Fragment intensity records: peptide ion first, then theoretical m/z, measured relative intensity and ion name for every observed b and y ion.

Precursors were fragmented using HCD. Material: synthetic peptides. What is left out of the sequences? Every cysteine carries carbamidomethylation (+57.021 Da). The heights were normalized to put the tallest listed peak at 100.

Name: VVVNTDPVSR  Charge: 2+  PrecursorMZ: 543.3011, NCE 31
175.119|14 y1
199.144|90 b2
262.151|4 y2
298.213|9 b3
361.219|1 y3
394.698|2 y7(2+)
412.255|2 b4
444.233|4 y8(2+)
458.272|93 y4
573.299|18 y5
674.347|36 y6
725.383|1 b7
788.390|77 y7
887.458|100 y8
986.527|6 y9

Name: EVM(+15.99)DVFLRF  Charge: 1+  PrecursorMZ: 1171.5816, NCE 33
229.118|4 b2
435.271|5 y3
491.181|5 b4
582.340|7 y4
590.249|6 b5
681.408|100 y5
737.317|5 b6
796.435|10 y6
1006.503|9 b8

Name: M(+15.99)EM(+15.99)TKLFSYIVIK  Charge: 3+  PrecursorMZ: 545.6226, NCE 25
147.113|30 y1
260.197|23 y2
277.085|13 b2
318.210|5 y5(2+)
327.135|7 b5(2+)
359.265|17 y3
361.726|14 y6(2+)
383.677|14 b6(2+)
424.121|5 b3
435.260|24 y7(2+)
457.212|19 b7(2+)
472.349|33 y4
491.802|8 y8(2+)
500.728|8 b8(2+)
525.168|9 b4
555.850|6 y9(2+)
582.259|9 b9(2+)
606.374|19 y10(2+)
635.413|34 y5
638.801|12 b10(2+)
653.263|21 b5
679.891|57 y11(2+)
688.335|4 b11(2+)
722.445|100 y6
744.413|29 y12(2+)
766.347|26 b6
869.513|49 y7
913.416|6 b7
982.597|12 y8
1163.511|6 b9

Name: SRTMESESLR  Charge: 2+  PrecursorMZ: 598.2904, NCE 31
175.119|100 y1
244.140|16 b2
345.188|9 b3
375.235|45 y3
454.693|8 b8(2+)
504.278|8 y4
591.310|49 y5
605.271|36 b5
720.352|30 y6
821.346|56 b7
851.393|34 y7
908.378|36 b8
952.440|71 y8
1021.462|36 b9

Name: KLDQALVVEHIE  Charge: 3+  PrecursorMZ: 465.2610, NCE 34
148.060|62 y1
242.186|7 b2
243.140|7 b4(2+)
261.145|29 y2
278.658|6 b5(2+)
313.661|9 y5(2+)
335.200|2 b6(2+)
357.213|17 b3
363.195|6 y6(2+)
398.203|56 y3
485.272|30 b4
527.246|34 y4
556.309|100 b5
567.319|2 b10(2+)
626.314|63 y5
669.393|51 b6
725.383|36 y6
768.461|8 b7
838.467|3 y7

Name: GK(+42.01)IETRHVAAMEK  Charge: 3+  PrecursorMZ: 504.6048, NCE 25
147.113|9 y1
228.134|28 b2
276.155|2 y2
341.218|4 b3
432.738|16 b7(2+)
478.233|4 y4
482.272|16 b8(2+)
517.791|6 b9(2+)
521.777|9 y9(2+)
549.270|16 y5
553.309|11 b10(2+)
586.298|30 y10(2+)
618.830|6 b11(2+)
642.840|100 y11(2+)
648.339|6 y6
683.351|32 b12(2+)
864.469|4 b7

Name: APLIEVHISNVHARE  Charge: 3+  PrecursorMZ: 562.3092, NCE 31
148.060|15 y1
169.097|41 b2
256.632|5 y4(2+)
282.181|23 b3
304.162|7 y2
375.199|11 y3
380.721|7 b7(2+)
395.265|5 b4
406.704|7 y7(2+)
463.246|8 y8(2+)
512.258|23 y4
524.308|5 b5
531.776|44 y9(2+)
581.310|33 y10(2+)
611.326|5 y5
623.376|3 b6
645.831|54 y11(2+)
702.373|100 y12(2+)
725.369|10 y6
758.915|82 y13(2+)
760.435|5 b7
807.442|16 y14(2+)
812.401|46 y7
925.485|21 y8
1062.544|10 y9
1290.655|2 y11

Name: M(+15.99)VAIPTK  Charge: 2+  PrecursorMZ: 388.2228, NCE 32
147.113|26 y1
247.111|11 b2
248.160|14 y2
318.148|18 b3
345.213|100 y3
431.232|2 b4
458.297|9 y4
529.334|15 y5
628.403|3 y6

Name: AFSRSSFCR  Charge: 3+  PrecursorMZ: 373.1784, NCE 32
175.119|18 y1
219.113|3 b2
335.150|8 y2
406.695|5 y6(2+)
450.211|100 y7(2+)
482.218|7 y3
523.745|55 y8(2+)
569.250|9 y4
656.282|30 y5

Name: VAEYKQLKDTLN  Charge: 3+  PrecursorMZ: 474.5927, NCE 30
133.061|100 y1
171.113|57 b2
246.145|6 y2
300.155|30 b3
480.280|10 y8(2+)
538.293|5 b9(2+)
561.811|16 y9(2+)
588.817|6 b10(2+)
590.314|10 y5
591.314|7 b5
626.333|13 y10(2+)
661.851|43 y11(2+)
703.398|10 y6
719.372|7 b6
831.457|11 y7
832.456|11 b7
959.552|7 y8

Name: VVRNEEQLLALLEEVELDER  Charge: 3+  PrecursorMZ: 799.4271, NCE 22
175.119|6 y1
304.162|16 y2
419.188|33 y3
428.220|2 b7(2+)
484.762|12 b8(2+)
509.738|2 y8(2+)
532.273|30 y4
541.304|25 b9(2+)
566.280|8 y9(2+)
576.822|100 b10(2+)
598.331|3 b5
622.822|5 y10(2+)
633.364|79 b11(2+)
658.341|3 y11(2+)
661.315|45 y5
689.906|32 b12(2+)
727.373|3 b6
754.428|21 b13(2+)
760.384|37 y6
818.949|25 b14(2+)
855.432|5 b7
868.483|14 b15(2+)
889.426|36 y7
933.004|15 b16(2+)
968.516|10 b8
989.546|3 b17(2+)
1018.469|62 y8
1047.060|3 b18(2+)
1081.600|12 b9
1111.581|2 b19(2+)
1131.553|29 y9
1152.637|23 b10
1244.637|10 y10
1265.721|17 b11
1315.674|9 y11
1378.805|5 b12
1428.758|2 y12

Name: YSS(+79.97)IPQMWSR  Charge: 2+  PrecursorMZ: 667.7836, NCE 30
175.119|2 y1
251.103|8 b2
262.151|3 y2
402.695|33 y6(2+)
418.101|5 b3
448.230|5 y3
579.271|5 y4
707.329|5 y5
804.382|100 y6
917.466|5 y7
1084.465|3 y8

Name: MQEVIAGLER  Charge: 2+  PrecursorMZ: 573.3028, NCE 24
175.119|2 y1
260.106|61 b2
304.162|3 y2
389.149|36 b3
417.246|2 y3
474.267|26 y4
488.217|25 b4
507.783|11 y9(2+)
545.304|45 y5
601.301|7 b5
658.388|56 y6
672.339|5 b6
757.457|38 y7
886.499|100 y8
1014.558|8 y9